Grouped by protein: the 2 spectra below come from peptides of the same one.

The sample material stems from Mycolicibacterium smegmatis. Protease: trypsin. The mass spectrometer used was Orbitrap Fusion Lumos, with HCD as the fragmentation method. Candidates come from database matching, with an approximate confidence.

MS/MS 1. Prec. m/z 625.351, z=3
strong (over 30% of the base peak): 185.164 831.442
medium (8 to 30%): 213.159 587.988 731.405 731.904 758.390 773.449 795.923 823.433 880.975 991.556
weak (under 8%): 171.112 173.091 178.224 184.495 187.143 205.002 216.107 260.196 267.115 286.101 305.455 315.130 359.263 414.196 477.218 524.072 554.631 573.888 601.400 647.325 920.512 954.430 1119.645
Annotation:
y(2) +LK: 260.196
y(3) +V: 359.263
y(5) +NK: 601.400
y(7) +GD: 773.449
y(8) +F: 920.512
y(9) +A: 991.556
y(10) +K: 1119.645
y(13)++ +NVE: 731.405
y(14)++ +E: 795.923
y(15)++ +A: 831.442
y(15)+++: 554.631
y(16)++ +V: 880.975
b(2) +IV: 213.159
b(14)++: 758.390
a(2): 185.164
internal VA: 171.112
internal AEN: 315.130
internal VAEN: 414.196
Ranking:
* IVAENVEKAFGDNKVLK: confident

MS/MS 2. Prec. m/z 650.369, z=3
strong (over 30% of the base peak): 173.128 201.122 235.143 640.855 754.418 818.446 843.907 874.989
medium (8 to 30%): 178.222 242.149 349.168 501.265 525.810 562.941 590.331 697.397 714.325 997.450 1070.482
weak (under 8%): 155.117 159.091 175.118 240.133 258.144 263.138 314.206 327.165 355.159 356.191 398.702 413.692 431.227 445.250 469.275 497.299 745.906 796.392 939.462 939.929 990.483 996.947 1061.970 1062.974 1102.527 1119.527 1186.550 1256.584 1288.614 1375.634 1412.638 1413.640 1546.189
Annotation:
y(1) +R: 175.118
y(9)++: 497.299
y(10)++ +G: 525.810
y(11)++ +E: 590.331
y(12)++ +T: 640.855
y(13)++ +I: 697.397
y(14)++ +N: 754.418
y(15)++ +Q: 818.446
y(16)++ +L: 874.989
b(2) +TV: 201.122
b(3) +L: 314.206
y(14)-NH3++: 745.906
a(2): 173.128
internal LQ: 242.149
internal LQN: 356.191
internal LQNI: 469.275
Ranking:
* TVLQNITEGPIVAQGRPR: confident
Apparently also in the isolation window: VYPGLYHEVFNEPEQK [z=3] - b(2) 263.138, y(4) 501.265, y(8) 990.483, y(9) 1119.527, y(10) 1256.584

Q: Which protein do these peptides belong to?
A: ABC transporter, ATP-binding protein (MSMEG_6309, A0R5T8).

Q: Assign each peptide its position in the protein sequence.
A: IVAENVEKAFGDNKVLK (9-25), TVLQNITEGPIVAQGRPR (107-124).

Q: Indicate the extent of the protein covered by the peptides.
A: 35 of 257 residues; coverage 14%.